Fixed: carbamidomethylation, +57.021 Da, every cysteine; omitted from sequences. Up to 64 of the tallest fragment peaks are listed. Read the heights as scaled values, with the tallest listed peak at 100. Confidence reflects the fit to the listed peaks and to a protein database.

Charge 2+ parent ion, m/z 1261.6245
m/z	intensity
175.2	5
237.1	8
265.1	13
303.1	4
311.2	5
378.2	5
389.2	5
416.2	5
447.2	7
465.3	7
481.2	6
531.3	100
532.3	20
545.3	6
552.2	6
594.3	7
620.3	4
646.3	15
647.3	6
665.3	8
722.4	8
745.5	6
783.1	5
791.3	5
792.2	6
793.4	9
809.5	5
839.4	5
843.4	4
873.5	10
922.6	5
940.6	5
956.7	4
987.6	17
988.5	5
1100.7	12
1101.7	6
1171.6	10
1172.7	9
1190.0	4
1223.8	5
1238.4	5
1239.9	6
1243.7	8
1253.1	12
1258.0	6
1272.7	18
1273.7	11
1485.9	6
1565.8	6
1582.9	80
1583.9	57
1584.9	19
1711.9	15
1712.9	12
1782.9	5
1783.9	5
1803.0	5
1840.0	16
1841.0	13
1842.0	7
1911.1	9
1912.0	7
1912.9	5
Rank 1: TYLSFAGAEPNVTALNGAVDPMQR (99%)
Precursor error: +2.9 ppm
Intensity explained: 80%
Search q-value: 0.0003
Taxon: Trypanosoma brucei
Observed mass: 2521.234 Da
Order not shown by the fragments: T1-Y2, N11-V12, G17-A18, P21-Q23
Ions assigned:
y_4 531.3
y_15 1582.9
y_15 13C 1583.9
y_4 13C 532.3
y_12 1272.7
y_9 987.6
y_18 1840.0
y_16 1711.9
y_5 646.3
b_2 265.1
y_18 13C 1841.0
y_16 13C 1712.9
y_10 1100.7
y_12 13C 1273.7
y_11 1171.6
y_8 873.5
b_8-H2O 793.4
y_11 13C 1172.7
y_19 1911.1
a_2 237.1
b_6-H2O 665.3
b_7-H2O 722.4
b_5-H2O 594.3
b_4-H2O 447.2
b_4 465.3
y_19 13C 1912.0
y_5 13C 647.3
y_15-NH3 1565.8
y_15(2+) 792.2
y_6 745.5
y_10 13C 1101.7
y_14 1485.9
y_1 175.2
y_3-H2O 416.2
y_17 13C 1783.9
b_3 378.2
y_17 1782.9
b_9-H2O 922.6
y_9 13C 988.5
b_9 940.6
y_15-H2O(2+) 783.1

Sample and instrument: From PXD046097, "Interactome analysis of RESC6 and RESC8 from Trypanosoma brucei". Sample origin: Trypanosoma brucei. Biotin labelling (100 µM, 20 min), mitochondrial isolation, streptavidin bead pulldown, SDS-aided on-bead precipitation and trypsin digestion; nano-LC on a 65 cm CSH C18 column, Orbitrap Fusion Lumos, DDA with HCD and ion trap MS2. Sample details: strain: procyclic form 29-13; material: mitochondrial extract; extract: streptavidin pulldown of biotinylated proteins; genotype: RESC6-TurboID, RESC14 RNAi. Protease: trypsin. Mass spectrometer: Orbitrap Fusion Lumos. Fragmentation method: HCD. Expect fragment mass errors of up to 0.5 m/z.